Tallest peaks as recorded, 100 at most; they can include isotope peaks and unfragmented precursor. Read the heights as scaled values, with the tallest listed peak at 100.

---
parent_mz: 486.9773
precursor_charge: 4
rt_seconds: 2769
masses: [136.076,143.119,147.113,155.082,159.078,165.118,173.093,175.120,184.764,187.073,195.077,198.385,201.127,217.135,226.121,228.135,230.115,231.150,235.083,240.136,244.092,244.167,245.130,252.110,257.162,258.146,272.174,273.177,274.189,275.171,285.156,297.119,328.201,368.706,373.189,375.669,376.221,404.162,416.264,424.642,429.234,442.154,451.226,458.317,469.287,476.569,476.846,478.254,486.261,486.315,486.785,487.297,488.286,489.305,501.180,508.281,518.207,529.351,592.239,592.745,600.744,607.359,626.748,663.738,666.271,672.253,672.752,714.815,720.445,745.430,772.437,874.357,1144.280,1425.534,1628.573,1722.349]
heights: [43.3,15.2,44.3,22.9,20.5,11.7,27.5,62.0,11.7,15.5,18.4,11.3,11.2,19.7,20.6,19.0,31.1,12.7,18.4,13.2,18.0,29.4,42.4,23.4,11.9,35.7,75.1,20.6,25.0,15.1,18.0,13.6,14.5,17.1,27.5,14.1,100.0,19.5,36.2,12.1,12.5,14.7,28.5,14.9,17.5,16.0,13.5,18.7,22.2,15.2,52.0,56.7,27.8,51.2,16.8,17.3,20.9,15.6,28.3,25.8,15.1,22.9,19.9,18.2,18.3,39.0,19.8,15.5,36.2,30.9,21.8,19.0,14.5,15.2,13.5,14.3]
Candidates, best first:
1. C[Carbamidomethyl]KDNPC[Carbamidomethyl]VHGDC[Carbamidomethyl]LITQK, 99%
PTMs: carbamidomethylation on C1, carbamidomethylation on C6 and carbamidomethylation on C11
Mass error: +7.7 ppm
Measured neutral mass: 1943.880 Da
Stretches of unproven order: C1-D3, P5-V7, H8-D10
Labelled peaks:
  147.113 y1
  257.162 y2-H2O
  258.146 y2-NH3
  275.171 y2
  376.221 y3
  404.162 b3
  476.569 y12+++
  489.305 y4
  501.180 b4-NH3
  518.207 b4
  592.239 b10++
  592.745 b10++ isotope
  663.738 b11-NH3++
  666.271 int. PC[Carbamidomethyl]VHGD
  672.253 b11++
  672.752 b11++ isotope
  874.357 b7

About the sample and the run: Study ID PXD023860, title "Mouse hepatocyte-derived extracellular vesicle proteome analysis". Taxon: Mus musculus. The sample: strain: AML12; material: extracellular vesicles from hepatocyte conditioned medium; genotype: wild type; medium: serum-free medium; time: 48 h conditioning; extract: ultracentrifugation EV pellet. The peptides result from digestion with trypsin. Tandem mass spectra were obtained on Q Exactive.